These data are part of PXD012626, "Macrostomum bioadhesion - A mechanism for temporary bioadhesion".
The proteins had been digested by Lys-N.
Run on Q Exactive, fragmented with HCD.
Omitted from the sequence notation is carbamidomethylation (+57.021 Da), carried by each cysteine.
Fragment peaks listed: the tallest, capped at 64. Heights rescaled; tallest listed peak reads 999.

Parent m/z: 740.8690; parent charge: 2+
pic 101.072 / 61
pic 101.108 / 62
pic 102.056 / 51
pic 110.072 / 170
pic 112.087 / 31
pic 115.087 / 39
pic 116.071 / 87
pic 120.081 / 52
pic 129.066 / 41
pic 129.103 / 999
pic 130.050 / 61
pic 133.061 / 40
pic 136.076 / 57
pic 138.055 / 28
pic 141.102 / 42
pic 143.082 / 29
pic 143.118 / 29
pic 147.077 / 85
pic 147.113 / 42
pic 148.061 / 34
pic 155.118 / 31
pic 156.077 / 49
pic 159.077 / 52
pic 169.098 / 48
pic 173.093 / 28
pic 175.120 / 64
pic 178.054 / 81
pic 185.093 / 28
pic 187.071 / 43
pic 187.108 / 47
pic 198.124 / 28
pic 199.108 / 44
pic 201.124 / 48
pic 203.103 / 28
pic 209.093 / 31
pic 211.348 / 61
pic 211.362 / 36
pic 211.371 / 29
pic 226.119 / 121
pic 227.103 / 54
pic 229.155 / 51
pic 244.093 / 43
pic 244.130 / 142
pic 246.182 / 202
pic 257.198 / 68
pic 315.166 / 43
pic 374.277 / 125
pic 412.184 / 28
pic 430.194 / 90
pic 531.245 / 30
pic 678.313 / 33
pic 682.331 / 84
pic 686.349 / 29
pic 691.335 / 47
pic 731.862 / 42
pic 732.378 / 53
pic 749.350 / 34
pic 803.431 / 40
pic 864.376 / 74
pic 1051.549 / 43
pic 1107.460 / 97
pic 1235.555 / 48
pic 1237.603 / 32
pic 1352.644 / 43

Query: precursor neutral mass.
1479.723 Da, calculated as (m/z − 1.00728) × 2.

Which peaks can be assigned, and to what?
246.182 = y2+; 244.130 = b2+; 374.277 = y3+; 226.119 = b2-H2O+; 1107.460 = b10+; 430.194 = b4+; 682.331 = b12++; 864.376 = b8+; 101.108 = a1+; 101.072 = imm(Q); 227.103 = b2-NH3+; 120.081 = imm(F); 229.155 = y2-NH3+; 1235.555 = b11+; 315.166 = b3+; 1051.549 = y9+; 1352.644 = y12+; 731.862 = precursor-H2O++; 803.431 = y7+; 749.350 = b7+; 678.313 = b6+; 1237.603 = y11+; 531.245 = b5+; 412.184 = b4-H2O+

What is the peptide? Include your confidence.
1. KDADTFADQDKKV (99%)

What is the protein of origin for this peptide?
BiP (A0A1I8H5I1), residues 562 to 574 (not unique: other genes encoding it, 3).

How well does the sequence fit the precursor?
The calculated m/z is 740.8675, so the error is +2.0 ppm.

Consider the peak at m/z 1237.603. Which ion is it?
Peak at m/z 1237.603, assigned y11+: the last 11 residues (ADTFADQDKKV), charge 1+.

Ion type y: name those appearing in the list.
y2, y3, y7, y9, y11 and y12.